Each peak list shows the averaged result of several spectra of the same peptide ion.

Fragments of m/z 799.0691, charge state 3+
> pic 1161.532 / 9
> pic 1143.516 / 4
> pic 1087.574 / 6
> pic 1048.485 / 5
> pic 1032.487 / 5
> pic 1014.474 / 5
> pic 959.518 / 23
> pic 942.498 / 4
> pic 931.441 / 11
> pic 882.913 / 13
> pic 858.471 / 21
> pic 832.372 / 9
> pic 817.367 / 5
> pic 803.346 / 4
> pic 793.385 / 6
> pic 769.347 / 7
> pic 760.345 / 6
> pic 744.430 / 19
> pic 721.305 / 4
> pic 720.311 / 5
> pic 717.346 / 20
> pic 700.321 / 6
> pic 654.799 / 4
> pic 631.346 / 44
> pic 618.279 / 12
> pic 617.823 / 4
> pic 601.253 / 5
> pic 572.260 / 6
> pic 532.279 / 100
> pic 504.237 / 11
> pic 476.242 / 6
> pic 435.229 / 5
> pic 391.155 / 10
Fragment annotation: y(3) (435.229), y(4) (532.279), y(5) (631.346), y(6) (744.430), y(7) (858.471), y(8) (959.518), y(9) (1087.574), y(10)++ (617.823), b(4) (391.155), b(5) (504.237), b(6) (618.279), b(7) (717.346), b(8) (832.372), b(9) (931.441), b(10) (1032.487), b(11) (1161.532), y(8)-NH3 (942.498), b(6)-NH3 (601.253), b(7)-NH3 (700.321), b(10)-H2O (1014.474), b(11)-H2O (1143.516), a(5) (476.242), prec-NH3+++ (793.385)
Best hit: FDGAINVDVTEFQTNLVPYPR
Chance of being right: 99%
Close rivals: nothing close
PTMs: none; Molecular formula: C109H163N27O34; Calculated monoisotopic mass: 2394.1856 Da; Matched intensity: 86%; Backbone bonds with an ion: 15 of 20; Order taken from the database: F1-A4, Y19-R21

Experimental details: The sample analysed here came from Zea mays. Fragmentation = CID.